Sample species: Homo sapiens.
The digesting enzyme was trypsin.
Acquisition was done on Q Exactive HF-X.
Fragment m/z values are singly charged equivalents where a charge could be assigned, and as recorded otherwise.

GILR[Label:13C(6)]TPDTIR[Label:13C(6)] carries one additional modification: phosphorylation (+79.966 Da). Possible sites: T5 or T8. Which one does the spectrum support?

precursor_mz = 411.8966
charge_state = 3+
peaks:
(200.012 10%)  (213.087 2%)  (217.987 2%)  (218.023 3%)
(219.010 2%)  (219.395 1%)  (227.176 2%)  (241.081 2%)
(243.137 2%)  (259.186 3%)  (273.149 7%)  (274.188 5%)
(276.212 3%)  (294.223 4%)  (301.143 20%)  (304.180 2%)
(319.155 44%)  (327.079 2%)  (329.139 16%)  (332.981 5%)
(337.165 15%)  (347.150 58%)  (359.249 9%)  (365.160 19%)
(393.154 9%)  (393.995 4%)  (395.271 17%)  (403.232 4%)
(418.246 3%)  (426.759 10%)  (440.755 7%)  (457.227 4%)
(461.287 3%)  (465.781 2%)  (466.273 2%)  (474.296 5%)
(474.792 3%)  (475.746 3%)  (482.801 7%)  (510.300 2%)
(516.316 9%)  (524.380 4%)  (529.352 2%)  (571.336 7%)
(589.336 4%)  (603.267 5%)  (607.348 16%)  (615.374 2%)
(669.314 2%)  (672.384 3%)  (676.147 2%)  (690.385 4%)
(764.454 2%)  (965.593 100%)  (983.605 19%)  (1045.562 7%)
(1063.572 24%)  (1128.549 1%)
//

Take y5++ at 304.180, y3 at 395.271 and y5 at 607.348: this evidence fits T5 and not T8. It is on T5, making the peptide GILR[Label:13C(6)]T[Phospho]PDTIR[Label:13C(6)].

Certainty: almost certain
Fragment annotation: 294.223 (y2 +IR[Label:13C(6)]); 395.271 (y3 +T); 510.300 (y4 +D); 607.348 (y5 +P); 304.180 (y5++); 475.746 (y7++ +R[Label:13C(6)]T[Phospho]); 1063.572 (y8 +L); 276.212 (y2-H2O); 589.336 (y5-H2O); 690.385 (y6-H3PO4); 426.759 (y7-H3PO4++); 965.593 (y8-H3PO4); 1045.562 (y8-H2O); 529.352 (b5-H3PO4); 457.227 (internal LR[Label:13C(6)]T[Phospho])